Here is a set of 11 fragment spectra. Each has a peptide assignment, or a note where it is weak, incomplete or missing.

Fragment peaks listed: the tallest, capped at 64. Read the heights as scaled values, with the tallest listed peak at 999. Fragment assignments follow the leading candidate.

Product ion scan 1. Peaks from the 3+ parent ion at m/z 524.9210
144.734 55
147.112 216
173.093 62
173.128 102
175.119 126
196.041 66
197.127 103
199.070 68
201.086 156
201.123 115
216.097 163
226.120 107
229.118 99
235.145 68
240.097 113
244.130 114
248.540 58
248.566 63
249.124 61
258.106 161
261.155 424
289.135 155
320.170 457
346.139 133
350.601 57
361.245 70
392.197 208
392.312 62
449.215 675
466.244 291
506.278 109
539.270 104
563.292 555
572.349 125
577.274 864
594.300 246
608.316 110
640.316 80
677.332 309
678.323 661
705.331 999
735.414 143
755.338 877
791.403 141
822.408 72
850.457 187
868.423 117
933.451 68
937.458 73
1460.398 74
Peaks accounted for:
ion	m/z
y1	147.11
internal-LN[+0.9840]-CO	201.12
internal-LN[+0.9840]	229.12
internal-EQ-H2O	240.10
y2-NH3	244.13
internal-TF	249.12
internal-EQ	258.11
y2	261.16
b4^2	289.14
b2	320.17
y3	392.20
b3	449.22
y4	539.27
b4	577.27
y5	640.32
a5	677.33
b5	705.33
y6	755.34
y7	868.42
b7	933.45
Sequences that fit:
  RYEQQLN[+0.9840]TFMNK (prob. 0.99)
Modifications: deamidation on N7 | Molecular formula: C68H105N19O22S | Order not shown by the fragments: R1-Y2

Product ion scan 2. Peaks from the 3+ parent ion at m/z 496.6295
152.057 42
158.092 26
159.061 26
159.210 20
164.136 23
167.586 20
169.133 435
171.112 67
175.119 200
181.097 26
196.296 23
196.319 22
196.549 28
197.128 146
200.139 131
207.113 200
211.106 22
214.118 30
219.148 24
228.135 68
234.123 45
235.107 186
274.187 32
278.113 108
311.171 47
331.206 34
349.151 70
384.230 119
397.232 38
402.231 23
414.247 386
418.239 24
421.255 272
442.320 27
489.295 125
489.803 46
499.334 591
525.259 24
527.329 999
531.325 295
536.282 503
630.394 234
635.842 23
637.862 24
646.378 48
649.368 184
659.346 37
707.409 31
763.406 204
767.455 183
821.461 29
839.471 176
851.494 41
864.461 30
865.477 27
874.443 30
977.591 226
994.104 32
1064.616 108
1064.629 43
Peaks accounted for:
ion	m/z
y1-NH3	158.09
a2	169.13
y1	175.12
b2	197.13
y2	274.19
b3	311.17
y3	331.21
y7^2	384.23
y4	418.24
y9^2	489.30
y5	531.33
y6	630.39
y12-NH3^2	637.86
y12^2	646.38
y7	767.46
y9	977.59
y10	1064.62
Sequences that fit:
  PVNLSPLHVISGVR (prob. 0.99)
Modifications: none | Molecular formula: C67H114N20O18 | Order not shown by the fragments: P1-V2, P6-L7

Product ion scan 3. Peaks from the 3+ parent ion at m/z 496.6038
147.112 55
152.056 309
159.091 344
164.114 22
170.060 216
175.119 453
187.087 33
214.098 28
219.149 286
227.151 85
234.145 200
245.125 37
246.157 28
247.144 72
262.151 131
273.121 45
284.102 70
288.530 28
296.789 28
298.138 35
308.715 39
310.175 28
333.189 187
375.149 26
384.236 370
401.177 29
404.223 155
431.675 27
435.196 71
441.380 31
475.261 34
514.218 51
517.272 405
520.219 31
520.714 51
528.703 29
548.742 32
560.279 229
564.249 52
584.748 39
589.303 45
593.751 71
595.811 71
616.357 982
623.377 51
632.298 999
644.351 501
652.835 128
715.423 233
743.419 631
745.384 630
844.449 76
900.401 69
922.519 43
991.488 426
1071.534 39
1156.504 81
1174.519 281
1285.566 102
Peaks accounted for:
ion	m/z
y1	175.12
y2-NH3	273.12
b3	384.24
y4	517.27
a5	616.36
y5	632.30
b5	644.35
a6	715.42
b6	743.42
y6	745.38
y7	844.45
Sequences that fit:
  LRNPYVIN[+0.9840]NLDR (prob. 0.99)
Modifications: deamidation on N8 | Molecular formula: C65H106N20O20 | Order not shown by the fragments: L1-N3, P4-Y5, N9-D11

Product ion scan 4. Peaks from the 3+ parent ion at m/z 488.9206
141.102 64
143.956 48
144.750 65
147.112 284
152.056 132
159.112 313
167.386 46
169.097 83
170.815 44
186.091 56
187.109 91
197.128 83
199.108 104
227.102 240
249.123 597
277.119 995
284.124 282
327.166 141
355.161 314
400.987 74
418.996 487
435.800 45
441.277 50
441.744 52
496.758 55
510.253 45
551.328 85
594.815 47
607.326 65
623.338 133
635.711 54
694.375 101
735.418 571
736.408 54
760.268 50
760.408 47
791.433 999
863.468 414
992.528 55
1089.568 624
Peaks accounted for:
ion	m/z
internal-AP-CO	141.10
y1	147.11
internal-AP	169.10
internal-VP	197.13
internal-PE-CO	199.11
internal-PE	227.10
a2	249.12
b2	277.12
internal-PEG	284.12
internal-PEGA	355.16
y9^2	496.76
y4	551.33
y11^2	594.82
y6	735.42
y8	863.47
y9	992.53
y10	1089.57
Sequences that fit:
  FEVPEGAPSFTRK (prob. 0.99)
Modifications: none | Molecular formula: C67H101N17O20 | Order not shown by the fragments: F1-E2, G6-A7, P8-S9, F10-R12

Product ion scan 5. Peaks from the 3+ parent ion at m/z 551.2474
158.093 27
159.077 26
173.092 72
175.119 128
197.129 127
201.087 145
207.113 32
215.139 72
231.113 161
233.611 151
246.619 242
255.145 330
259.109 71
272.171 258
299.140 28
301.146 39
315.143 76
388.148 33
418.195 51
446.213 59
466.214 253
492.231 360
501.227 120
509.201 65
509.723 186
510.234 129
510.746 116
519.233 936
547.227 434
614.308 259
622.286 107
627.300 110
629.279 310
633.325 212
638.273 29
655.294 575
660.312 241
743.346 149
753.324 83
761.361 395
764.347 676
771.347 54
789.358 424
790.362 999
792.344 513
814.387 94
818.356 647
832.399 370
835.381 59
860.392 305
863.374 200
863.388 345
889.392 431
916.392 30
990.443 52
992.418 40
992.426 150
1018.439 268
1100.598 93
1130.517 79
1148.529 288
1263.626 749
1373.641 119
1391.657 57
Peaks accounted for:
ion	m/z
y1-NH3	158.09
y1	175.12
b4^2	233.61
y2-NH3	255.15
y2	272.17
b5^2	315.14
b4	466.21
y4	547.23
b5	629.28
y5	660.31
a6	764.35
y6-H2O	771.35
y6	789.36
b6	792.34
a7	835.38
y7	860.39
b7	863.37
b8	992.43
Sequences that fit:
  HRGDYYAEIS[+27.9949]C[+57.0215]PR (prob. 0.85)
Modifications: formylation on S10 and carbamidomethylation on C11 | Molecular formula: C70H102N22O23S | Order not shown by the fragments: H1-D4, S10-C11

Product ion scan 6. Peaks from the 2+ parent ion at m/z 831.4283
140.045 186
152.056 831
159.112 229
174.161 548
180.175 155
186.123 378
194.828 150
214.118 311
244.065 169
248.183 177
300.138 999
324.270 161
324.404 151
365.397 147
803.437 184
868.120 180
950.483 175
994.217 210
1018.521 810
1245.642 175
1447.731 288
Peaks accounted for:
ion	m/z
a2	186.12
b2	214.12
y7	803.44
y9	1018.52
y11	1245.64
y13	1447.73
Sequences that fit:
  NVTTNLTNASEDILR with an M+1 precursor (prob. 0.80)

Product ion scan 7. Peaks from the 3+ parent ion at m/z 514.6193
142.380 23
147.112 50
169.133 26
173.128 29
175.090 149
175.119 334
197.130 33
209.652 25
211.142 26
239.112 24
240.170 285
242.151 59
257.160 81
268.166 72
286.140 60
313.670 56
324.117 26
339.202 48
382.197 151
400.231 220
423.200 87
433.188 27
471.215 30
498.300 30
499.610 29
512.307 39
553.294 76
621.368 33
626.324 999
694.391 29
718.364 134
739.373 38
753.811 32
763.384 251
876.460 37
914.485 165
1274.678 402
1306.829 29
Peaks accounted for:
ion	m/z
y1	175.12
a2	240.17
b2	268.17
internal-AVD	286.14
y5^2	313.67
b3	339.20
y6^2	382.20
y3	400.23
b5	553.29
y5	626.32
y12^2	694.39
y6	763.38
y7	876.46
y11	1274.68
Sequences that fit:
  [+57.0215]-PLAVDLLHPEPQR (prob. 0.85)
Modifications: carbamidomethylation on the N-terminus | Molecular formula: C69H112N20O20 | Order not shown by the fragments: V4-D5, P9-E10, P11-Q12

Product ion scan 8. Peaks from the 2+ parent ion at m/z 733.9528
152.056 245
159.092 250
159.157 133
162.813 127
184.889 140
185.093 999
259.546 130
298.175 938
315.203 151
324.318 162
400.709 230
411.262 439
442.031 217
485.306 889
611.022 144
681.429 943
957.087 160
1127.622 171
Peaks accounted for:
ion	m/z
b2	185.09
b3	298.18
b4	411.26
y4	485.31
y6	681.43
Sequences that fit:
  [+26.0157]-SAIIIYVPVPQLK (prob. 0.40)

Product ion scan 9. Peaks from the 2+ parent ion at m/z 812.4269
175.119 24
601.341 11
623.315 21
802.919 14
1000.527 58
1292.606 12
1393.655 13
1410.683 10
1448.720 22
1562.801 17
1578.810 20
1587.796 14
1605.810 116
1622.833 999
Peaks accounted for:
ion	m/z
y1	175.12
y5	601.34
b6	623.32
p-H2O^2	802.92
y8	1000.53
y11-NH3	1292.61
y12-NH3	1393.66
y12	1410.68
b13	1448.72
p	1622.83
Sequences that fit:
  LVTHGDNREQALNR with an M+1 precursor (prob. 0.90)
Modifications: none | Molecular formula: C66H111N25O23 | Order not shown by the fragments: L1-V2, T3-D6, N7-E9, Q10-N13

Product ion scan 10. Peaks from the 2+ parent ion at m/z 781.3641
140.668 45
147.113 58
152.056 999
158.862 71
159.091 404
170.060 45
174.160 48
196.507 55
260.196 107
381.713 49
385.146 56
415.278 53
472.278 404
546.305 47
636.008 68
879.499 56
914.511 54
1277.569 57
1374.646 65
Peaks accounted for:
ion	m/z
y1	147.11
immonium W	159.09
y2	260.20
b3-H2O	385.15
y4	472.28
y8	914.51
y12	1374.65
Sequences that fit:
  WSEEDSQNLPDIK with an M+1 precursor (prob. 0.90)
Modifications: none | Molecular formula: C67H101N17O26 | Order not shown by the fragments: S2-D5, S6-L9, P10-D11

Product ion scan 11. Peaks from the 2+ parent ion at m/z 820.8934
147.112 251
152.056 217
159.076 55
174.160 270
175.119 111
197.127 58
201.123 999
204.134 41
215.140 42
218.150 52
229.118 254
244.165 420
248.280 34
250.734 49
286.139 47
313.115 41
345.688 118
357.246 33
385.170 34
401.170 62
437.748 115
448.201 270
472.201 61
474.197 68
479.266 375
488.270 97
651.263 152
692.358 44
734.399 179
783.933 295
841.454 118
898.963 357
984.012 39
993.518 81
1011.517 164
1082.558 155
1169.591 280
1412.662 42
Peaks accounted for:
ion	m/z
y1	147.11
internal-AS	159.08
a2	201.12
b2	229.12
y2	244.17
b3	286.14
y3	357.25
b4	401.17
b5	472.20
y8-H2O	993.52
y8	1011.52
y9	1082.56
y10	1169.59
y13	1412.66
Sequences that fit:
  DIGDASAYT[+27.9949]QYALPK (prob. 0.80)

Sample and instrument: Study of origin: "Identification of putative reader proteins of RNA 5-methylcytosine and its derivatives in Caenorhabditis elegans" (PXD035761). Sample source (organism): Caenorhabditis elegans. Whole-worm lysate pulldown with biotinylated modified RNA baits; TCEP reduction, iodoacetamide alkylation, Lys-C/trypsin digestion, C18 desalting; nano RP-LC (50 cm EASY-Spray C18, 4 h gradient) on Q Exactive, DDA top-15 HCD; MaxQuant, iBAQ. Digestion of the proteins employed trypsin. Mass spectrometer used: Q Exactive. Fragment peaks have been charge-reduced to 1+ wherever their charge could be determined.